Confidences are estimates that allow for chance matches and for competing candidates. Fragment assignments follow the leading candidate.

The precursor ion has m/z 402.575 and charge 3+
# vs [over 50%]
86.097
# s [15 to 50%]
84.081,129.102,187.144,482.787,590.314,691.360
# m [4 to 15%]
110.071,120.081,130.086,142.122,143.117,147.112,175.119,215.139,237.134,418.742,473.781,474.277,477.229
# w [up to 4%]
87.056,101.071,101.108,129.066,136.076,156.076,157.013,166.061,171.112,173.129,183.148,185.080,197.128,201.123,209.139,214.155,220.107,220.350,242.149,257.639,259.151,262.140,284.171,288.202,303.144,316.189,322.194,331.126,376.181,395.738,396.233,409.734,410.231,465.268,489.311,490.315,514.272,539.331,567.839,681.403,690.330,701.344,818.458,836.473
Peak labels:
mz,ion
147.112,y1+ +K
284.171,y2+ +H
482.787,y8++
322.194,y8+++
539.331,y9++ +I
567.839,y10++ +G
129.066,b2+ +AG
242.149,b3+ +I
129.102,y1-H2O+
130.086,y1-NH3+
473.781,y8-H2O++
474.277,y8-NH3++
101.071,a2+
214.155,a3+
143.117,int. GI-CO
171.112,int. GI
681.403,int. PTRVIN
84.081,imm. K-NH3
86.097,imm. L/I
87.056,imm. N
101.108,imm. K
110.071,imm. H
Candidate peptides: {"AGIPTRVINHK": "99%"}
Modified residues: none
Calculated monoisotopic mass: 1204.7040 Da
Matched intensity: 59%
Cleavages seen: 5 of 10
Species: Homo sapiens
Measured neutral mass: 1204.703 Da
Order taken from the database: P4-N9

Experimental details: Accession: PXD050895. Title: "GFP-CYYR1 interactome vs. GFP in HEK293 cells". This one is from Homo sapiens. GFP-Trap pull-down from transfected HEK293 lysates, on-bead trypsin/LysC digestion, C18 StageTip desalting; nanoLC (50 cm C18, 91 min gradient) on Q Exactive HF-X, data-dependent top-20 HCD, label-free quantification. The peptides result from digestion with trypsin. Spectra were recorded on Q Exactive HF-X using HCD fragmentation.